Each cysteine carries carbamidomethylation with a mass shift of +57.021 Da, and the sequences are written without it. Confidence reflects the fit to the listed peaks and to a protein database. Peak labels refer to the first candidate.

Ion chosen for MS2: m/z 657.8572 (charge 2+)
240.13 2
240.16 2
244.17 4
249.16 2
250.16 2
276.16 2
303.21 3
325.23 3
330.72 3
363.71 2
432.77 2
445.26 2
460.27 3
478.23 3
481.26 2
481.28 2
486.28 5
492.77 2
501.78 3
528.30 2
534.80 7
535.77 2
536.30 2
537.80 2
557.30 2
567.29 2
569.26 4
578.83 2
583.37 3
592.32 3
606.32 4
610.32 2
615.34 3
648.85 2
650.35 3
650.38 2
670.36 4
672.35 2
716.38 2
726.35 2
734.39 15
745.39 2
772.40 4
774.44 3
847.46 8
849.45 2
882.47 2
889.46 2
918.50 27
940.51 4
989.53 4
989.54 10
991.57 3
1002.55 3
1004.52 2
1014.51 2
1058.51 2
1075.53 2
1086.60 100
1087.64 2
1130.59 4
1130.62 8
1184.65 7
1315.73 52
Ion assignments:
276.16,y2 +EK
478.23,y4 +AM
606.32,y5 +K
734.39,y6 +Q
847.46,y7 +I
918.50,y8 +A
989.54,y9 +A
1086.60,y10 +P
716.38,y6-H2O
486.28,y9-H2O^2+
534.80,y10-H2O^2+
648.85,p-H2O^2+
481.28,int. PAAIQ
Suggested sequence: EVPAAIQKAMEK
Chance of being right: 99%
Modified residues: none; Chemical formula: C57H99N15O18S; Intensity explained: 50%; Backbone bonds with an ion: 8 of 11; Protein match: Small ribosomal subunit protein uS5 (rpsE, P0A7W3); Position in protein: 55-66

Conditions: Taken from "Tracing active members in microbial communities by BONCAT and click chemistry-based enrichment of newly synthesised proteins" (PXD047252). The study's record names Saccharomyces cerevisiae and Escherichia coli str. K-12 substr. W3110. Conditions of this sample: extract: newly synthesised protein eluate (amino acid-blocked streptavidin beads). Proteolytic enzyme: trypsin. Run on Bruker Daltonics timsTOF series.